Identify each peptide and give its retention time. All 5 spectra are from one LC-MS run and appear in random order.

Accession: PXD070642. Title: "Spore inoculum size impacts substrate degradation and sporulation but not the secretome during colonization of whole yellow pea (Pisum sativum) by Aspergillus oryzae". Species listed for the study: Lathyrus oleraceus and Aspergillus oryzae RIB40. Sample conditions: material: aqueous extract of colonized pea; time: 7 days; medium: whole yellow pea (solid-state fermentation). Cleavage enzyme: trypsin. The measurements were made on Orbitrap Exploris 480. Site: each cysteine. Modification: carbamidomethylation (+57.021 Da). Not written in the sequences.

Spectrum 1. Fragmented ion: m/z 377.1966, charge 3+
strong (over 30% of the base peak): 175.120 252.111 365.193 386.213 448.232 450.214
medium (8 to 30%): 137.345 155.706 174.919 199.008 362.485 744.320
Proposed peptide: NHITTIM(+15.99)QR
Probability: 98%
Fragment matches: 175.120 -> y1, 252.111 -> b2, 365.193 -> b3, 386.213 -> y3-CH4SO, 448.232 -> b4-H2O, 450.214 -> y3
Elution time: 17.7 minutes

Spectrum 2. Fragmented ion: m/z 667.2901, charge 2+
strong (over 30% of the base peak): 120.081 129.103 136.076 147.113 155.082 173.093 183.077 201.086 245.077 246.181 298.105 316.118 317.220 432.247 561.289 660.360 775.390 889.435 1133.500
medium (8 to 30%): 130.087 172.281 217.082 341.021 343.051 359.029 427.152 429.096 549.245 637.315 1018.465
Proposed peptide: EADENDVEDAVK
Probability: 99%
Fragment matches: 129.103 -> y1-H2O, 130.087 -> y1-NH3, 147.113 -> y1, 173.093 -> a2, 183.077 -> b2-H2O, 201.086 -> b2, 217.082 -> int DE-CO, 245.077 -> int DE, 246.181 -> y2, 298.105 -> b3-H2O, 316.118 -> b3, 317.220 -> y3, 427.152 -> b4-H2O, 432.247 -> y4, 561.289 -> y5, 660.360 -> y6, 775.390 -> y7, 889.435 -> y8, 1018.465 -> y9, 1133.500 -> y10
Elution time: 28.9 minutes

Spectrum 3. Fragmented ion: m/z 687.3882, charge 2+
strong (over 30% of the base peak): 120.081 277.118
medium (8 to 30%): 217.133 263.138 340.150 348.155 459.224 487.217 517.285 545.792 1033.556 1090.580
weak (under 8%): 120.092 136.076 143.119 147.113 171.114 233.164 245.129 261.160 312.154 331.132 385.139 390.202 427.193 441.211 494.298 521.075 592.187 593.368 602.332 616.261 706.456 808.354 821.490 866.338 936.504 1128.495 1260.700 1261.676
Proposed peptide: IGIGPDDLVSFIK
Probability: 99%
Fragment matches: 120.081 -> imm(F), 143.119 -> a2, 147.113 -> y1, 171.114 -> b2, 233.164 -> int FI-CO, 261.160 -> int FI, 385.139 -> int GPDD, 494.298 -> y4, 517.285 -> y9++, 545.792 -> y10++, 593.368 -> y5, 602.332 -> y11++, 706.456 -> y6, 821.490 -> y7, 936.504 -> y8, 1033.556 -> y9, 1090.580 -> y10, 1260.700 -> y12
Elution time: 79.4 minutes

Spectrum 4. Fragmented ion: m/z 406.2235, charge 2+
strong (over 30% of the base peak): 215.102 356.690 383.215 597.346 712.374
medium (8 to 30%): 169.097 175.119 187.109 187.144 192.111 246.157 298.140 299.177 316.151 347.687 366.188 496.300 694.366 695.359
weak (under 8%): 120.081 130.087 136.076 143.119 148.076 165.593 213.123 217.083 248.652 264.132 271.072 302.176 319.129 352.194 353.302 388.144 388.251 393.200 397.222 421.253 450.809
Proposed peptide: VDTIHAR
Probability: 99%
Fragment matches: 175.119 -> y1, 187.109 -> a2, 215.102 -> b2, 217.083 -> int DT, 246.157 -> y2, 248.652 -> y4++, 298.140 -> b3-H2O, 299.177 -> y5++, 316.151 -> b3, 347.687 -> y6-H2O++, 356.690 -> y6++, 366.188 -> y3-NH3, 383.215 -> y3, 397.222 -> parent-H2O++, 496.300 -> y4, 597.346 -> y5, 694.366 -> y6-H2O, 712.374 -> y6
Elution time: 37.8 minutes

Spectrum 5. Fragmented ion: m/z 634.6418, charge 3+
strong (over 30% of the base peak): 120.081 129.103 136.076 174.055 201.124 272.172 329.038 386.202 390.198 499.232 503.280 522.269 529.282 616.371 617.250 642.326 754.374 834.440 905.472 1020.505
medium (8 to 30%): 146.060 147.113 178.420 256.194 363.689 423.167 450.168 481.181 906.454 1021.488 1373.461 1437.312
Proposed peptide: FGLHNGGAQDAW(+31.99)LLNEK
Probability: 90%
Fragment matches: 120.081 -> imm(F), 129.103 -> y1-H2O, 147.113 -> y1, 390.198 -> y3, 499.232 -> b10++, 503.280 -> y4, 616.371 -> y5, 754.374 -> b8, 834.440 -> y6, 905.472 -> y7, 1020.505 -> y8
Elution time: 53.2 minutes